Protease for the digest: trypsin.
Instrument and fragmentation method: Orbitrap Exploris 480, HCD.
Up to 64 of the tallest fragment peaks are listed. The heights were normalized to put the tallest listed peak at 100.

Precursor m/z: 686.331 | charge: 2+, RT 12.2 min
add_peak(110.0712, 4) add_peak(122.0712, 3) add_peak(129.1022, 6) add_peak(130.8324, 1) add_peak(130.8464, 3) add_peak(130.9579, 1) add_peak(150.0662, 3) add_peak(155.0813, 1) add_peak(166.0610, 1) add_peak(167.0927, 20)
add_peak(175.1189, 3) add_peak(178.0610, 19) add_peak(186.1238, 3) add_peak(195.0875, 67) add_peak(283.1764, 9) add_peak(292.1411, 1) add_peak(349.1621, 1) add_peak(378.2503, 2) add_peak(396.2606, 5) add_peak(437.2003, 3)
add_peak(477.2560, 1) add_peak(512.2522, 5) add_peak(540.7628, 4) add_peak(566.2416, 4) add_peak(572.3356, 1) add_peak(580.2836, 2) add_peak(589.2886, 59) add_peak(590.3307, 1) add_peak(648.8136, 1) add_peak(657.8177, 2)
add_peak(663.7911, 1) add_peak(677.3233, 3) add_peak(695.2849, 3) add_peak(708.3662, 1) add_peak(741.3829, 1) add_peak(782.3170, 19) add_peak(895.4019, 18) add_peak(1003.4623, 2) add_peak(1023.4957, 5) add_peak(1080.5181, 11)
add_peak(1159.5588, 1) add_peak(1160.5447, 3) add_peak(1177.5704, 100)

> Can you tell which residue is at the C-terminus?
It is arginine (R).

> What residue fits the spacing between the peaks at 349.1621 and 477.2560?
Spacing 128.0939 -> lysine (K), residue mass 128.0950.

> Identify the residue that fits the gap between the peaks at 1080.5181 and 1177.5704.
The step is 97.0523; proline (P) has residue mass 97.0528 and matches it.

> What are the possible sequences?
GHPGKLSEEMMR
Confidence in the match: 99%

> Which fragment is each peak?
110.0712 (immonium H) | 155.0813 (internal PG) | 167.0927 (a2) | 175.1189 (y1) | 186.1238 (internal GK) | 195.0875 (b2) | 283.1764 (internal PGK) | 292.1411 (b3) | 349.1621 (b4) | 396.2606 (internal PGKL) | 437.2003 (y3) | 477.2560 (b5) | 512.2522 (y8^2+) | 540.7628 (y9^2+) | 566.2416 (y4) | 572.3356 (b6-18) | 580.2836 (y10-18^2+) | 589.2886 (y10^2+) | 648.8136 (y11-18^2+) | 657.8177 (y11^2+) | 677.3233 (prec-18^2+) | 695.2849 (y5) | 782.3170 (y6) | 895.4019 (y7) | 1023.4957 (y8) | 1080.5181 (y9) | 1159.5588 (y10-18) | 1160.5447 (y10-17) | 1177.5704 (y10)

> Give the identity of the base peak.
m/z 1177.5704 represents y10, namely the last 10 residues (PGKLSEEMMR), charge 1+.

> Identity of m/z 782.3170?
The m/z 782.3170 peak is y6, meaning the last 6 residues (SEEMMR), charge 1+.

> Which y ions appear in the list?
y1, y3, y4, y5, y6, y7, y8, y9, y10 and y11.

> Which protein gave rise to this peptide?
Redoxin domain protein (Amuc_0260, B2UMF4), residues 169 to 180.